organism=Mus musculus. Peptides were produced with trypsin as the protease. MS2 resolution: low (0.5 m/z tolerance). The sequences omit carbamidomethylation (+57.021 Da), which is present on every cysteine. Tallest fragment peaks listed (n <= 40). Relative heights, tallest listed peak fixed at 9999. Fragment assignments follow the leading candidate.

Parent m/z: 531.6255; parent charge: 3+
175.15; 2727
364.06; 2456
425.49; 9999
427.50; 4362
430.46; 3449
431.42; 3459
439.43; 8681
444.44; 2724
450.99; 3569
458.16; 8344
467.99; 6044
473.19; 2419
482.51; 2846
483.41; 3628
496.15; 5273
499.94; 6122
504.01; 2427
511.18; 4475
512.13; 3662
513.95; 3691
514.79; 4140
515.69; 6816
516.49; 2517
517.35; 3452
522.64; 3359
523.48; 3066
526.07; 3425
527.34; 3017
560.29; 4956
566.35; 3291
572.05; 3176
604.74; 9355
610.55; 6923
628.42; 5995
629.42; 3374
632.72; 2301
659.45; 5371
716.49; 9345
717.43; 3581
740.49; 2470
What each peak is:
175.15	y1
431.42	y4
560.29	y5
659.45	y6
716.49	y7
427.50	y8^2
740.49	b6
439.43	b7^2
467.99	b8^2
517.35	b9^2
610.55	b11^2
526.07	prec-H2O^3
717.43	y7+i
Top candidate: VRQKVEHGVEGAQR
Confidence: 0.99
Mods: none; Formula: C66H113N25O21; Calculated monoisotopic mass: 1591.8543 Da; Explained intensity: 36%; Bonds covered: 7 of 13; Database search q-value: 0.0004; Protein: Junctophilin-2 (Jph2, Q9ET78); Protein positions: 356-369; Observed mass: 1591.855 Da